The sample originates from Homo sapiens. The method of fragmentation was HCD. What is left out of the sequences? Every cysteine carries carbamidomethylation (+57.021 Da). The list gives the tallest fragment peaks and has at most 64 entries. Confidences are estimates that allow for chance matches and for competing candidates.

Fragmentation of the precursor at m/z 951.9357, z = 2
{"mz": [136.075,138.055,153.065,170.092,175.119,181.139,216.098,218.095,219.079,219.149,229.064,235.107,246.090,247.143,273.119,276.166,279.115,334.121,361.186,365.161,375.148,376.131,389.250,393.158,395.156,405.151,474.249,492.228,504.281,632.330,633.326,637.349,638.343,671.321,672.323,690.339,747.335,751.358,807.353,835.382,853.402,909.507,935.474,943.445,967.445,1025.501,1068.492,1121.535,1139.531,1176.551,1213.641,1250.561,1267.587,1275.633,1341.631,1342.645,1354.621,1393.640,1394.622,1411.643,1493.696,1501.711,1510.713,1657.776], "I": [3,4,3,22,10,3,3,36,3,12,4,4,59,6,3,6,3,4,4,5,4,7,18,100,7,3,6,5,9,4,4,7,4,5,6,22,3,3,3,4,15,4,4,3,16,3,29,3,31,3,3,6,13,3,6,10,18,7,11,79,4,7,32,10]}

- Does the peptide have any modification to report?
  Negative.

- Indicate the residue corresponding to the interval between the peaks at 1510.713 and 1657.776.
  Peak-to-peak difference 147.063; matches phenylalanine (F), residue mass 147.068.

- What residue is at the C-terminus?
  Arginine, i.e. R.

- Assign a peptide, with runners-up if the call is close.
  NMFVGSQATNYGEDLTR [secure, 99%]

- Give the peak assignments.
  175.119: y(1) +R, 276.166: y(2) +T, 389.250: y(3) +L, 504.281: y(4) +D, 690.339: y(6) +GE, 853.402: y(7) +Y, 967.445: y(8) +N, 1068.492: y(9) +T, 1139.531: y(10) +A, 1267.587: y(11) +Q, 1354.621: y(12) +S, 1411.643: y(13) +G, 1510.713: y(14) +V, 1657.776: y(15) +F, 246.090: b(2) +NM, 393.158: b(3) +F, 492.228: b(4) +V, 835.382: b(8), 672.323: y(6)-H2O, 1250.561: y(11)-NH3, 1393.640: y(13)-H2O, 1394.622: y(13)-NH3, 1493.696: y(14)-NH3, 229.064: b(2)-NH3, 375.148: b(3)-H2O, 376.131: b(3)-NH3, 218.095: a(2), 365.161: a(3), 216.098: int. SQ, 219.149: int. FV-CO, 247.143: int. FV, 273.119: int. GSQ, 279.115: int. MF, 136.075: Imm-Y